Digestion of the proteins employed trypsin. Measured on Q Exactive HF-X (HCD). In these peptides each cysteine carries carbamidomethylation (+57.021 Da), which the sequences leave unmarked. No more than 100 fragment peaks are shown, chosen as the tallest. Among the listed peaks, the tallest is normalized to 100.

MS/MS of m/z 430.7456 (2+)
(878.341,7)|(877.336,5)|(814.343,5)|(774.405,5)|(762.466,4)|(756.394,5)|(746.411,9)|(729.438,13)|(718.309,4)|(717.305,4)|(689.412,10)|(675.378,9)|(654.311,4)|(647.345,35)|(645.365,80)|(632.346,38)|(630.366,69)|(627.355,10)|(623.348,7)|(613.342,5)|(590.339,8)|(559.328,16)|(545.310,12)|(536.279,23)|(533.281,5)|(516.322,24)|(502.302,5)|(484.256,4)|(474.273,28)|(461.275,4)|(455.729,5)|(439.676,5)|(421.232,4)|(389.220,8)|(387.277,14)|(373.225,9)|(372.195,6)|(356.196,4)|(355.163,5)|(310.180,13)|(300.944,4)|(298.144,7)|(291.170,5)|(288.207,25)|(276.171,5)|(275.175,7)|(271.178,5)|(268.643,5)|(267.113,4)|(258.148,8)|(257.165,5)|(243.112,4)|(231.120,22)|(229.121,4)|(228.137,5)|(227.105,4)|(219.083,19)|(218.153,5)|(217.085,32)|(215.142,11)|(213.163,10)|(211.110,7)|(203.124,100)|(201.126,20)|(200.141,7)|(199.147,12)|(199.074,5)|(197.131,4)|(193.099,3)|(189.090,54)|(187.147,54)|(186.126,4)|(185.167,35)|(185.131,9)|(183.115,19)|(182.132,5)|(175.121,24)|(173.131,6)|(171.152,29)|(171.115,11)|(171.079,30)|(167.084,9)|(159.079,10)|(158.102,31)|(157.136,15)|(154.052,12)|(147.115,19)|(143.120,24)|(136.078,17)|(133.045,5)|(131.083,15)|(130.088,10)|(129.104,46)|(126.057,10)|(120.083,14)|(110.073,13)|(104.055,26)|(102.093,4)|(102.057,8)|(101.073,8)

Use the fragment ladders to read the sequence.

For precursor m/z 430.7456 and charge 2+: neutral mass 859.477 Da.

The y ladder begins at 19.018 (water plus a proton) and is read from the C-terminus:
y1 147.115: +128.097 = K
y2 275.175: +128.060 = Q
y3 389.220: +114.045 = N
y4 502.302: +113.082 = L/I
y5 559.328: +57.026 = G
y6 630.366: +71.038 = A
y7 729.438: +99.072 = V
Remaining mass between the last y ion and MH+: 131.05 = M

MVAGLNQK, calculated mass 859.459 Da, is the peptide that was matched. The ladders do not distinguish L from I.

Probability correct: 90%
Fragment assignments: imm. Q (101.07); imm. M (104.06); y1-18 (129.10); y1-17 (130.09); y1 (147.12); a2 (203.12); int VAG (228.14); b2 (231.12); y2-18 (257.17); y2-17 (258.15); y2 (275.18); int LNQ (356.20); y3-17 (372.20); y3 (389.22); y4 (502.30); y5 (559.33); y6-17 (613.34); y6 (630.37); y7 (729.44)